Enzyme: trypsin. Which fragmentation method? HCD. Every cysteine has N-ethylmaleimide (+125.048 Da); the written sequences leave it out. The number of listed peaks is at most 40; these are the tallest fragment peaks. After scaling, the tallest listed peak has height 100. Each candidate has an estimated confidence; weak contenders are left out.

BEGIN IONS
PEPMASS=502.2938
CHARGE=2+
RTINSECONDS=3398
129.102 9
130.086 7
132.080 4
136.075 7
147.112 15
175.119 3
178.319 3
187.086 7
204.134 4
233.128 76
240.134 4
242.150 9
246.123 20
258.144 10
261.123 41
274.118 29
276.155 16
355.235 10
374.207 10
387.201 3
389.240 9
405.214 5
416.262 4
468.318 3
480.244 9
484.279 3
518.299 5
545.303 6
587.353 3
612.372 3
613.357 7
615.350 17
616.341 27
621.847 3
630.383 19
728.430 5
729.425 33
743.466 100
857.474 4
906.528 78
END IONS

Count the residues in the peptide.
A total of 8 residues.

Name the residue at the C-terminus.
That is lysine (K).

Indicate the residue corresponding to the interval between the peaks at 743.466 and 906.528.
gap=163.062; residue=tyrosine (Y); residue mass=163.063

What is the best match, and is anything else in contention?
PYLQLIEK
Match probability: 0.99

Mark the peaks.
| m/z | ion |
|---|---|
| 743.466 | y6 |
| 906.528 | y7 |
| 233.128 | a2 |
| 261.123 | b2 |
| 630.383 | y5 |
| 615.350 | b5 |
| 276.155 | y2 |
| 147.112 | y1 |
| 258.144 | y2-H2O |
| 374.207 | b3 |
| 355.235 | internal LQL |
| 242.150 | internal LQ |
| 389.240 | y3 |
| 129.102 | y1-H2O |
| 130.086 | y1-NH3 |
| 136.075 | imm. Y |
| 613.357 | y5-NH3 |
| 405.214 | internal YLQ |
| 518.299 | internal YLQL |
| 728.430 | b6 |
| 857.474 | b7 |
| 587.353 | a5 |
| 612.372 | y5-H2O |
| 468.318 | internal LQLI |
| 484.279 | internal QLIE |

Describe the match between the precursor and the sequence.
Computed m/z 502.2948, giving -1.9 ppm error.

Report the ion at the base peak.
Peak m/z 743.466 -> y6: the last 6 residues (LQLIEK), charge 1+.